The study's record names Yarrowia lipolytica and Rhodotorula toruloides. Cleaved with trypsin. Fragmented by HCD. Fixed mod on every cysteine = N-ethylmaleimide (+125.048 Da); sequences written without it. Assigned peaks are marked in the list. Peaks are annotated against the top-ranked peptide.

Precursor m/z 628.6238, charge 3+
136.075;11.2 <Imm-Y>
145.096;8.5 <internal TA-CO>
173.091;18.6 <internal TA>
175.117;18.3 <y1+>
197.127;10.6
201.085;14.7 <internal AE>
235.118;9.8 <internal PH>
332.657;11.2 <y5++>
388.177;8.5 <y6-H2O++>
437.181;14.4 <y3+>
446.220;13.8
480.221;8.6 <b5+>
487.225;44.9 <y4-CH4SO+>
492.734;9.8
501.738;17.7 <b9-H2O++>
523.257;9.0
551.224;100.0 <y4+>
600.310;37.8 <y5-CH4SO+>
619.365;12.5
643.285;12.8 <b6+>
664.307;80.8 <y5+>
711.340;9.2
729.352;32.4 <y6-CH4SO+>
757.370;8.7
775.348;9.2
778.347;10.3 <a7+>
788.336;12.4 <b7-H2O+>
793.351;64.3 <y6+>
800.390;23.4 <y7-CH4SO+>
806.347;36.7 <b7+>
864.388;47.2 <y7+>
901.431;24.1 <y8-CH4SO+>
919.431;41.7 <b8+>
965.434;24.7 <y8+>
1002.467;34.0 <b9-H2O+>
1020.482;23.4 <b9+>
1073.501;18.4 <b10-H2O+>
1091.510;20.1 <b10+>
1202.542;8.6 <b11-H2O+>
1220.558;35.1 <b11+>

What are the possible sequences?
SGTPHYYLTAEINM(ox)DR
Conf.: 0.99
Alternative assignments: none close

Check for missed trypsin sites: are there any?
No site was missed.

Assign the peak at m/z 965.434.
The m/z 965.434 peak is y8+, meaning the last 8 residues (TAEINMDR), charge 1+.

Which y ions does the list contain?
y1, y3, y4, y5, y6, y7 and y8.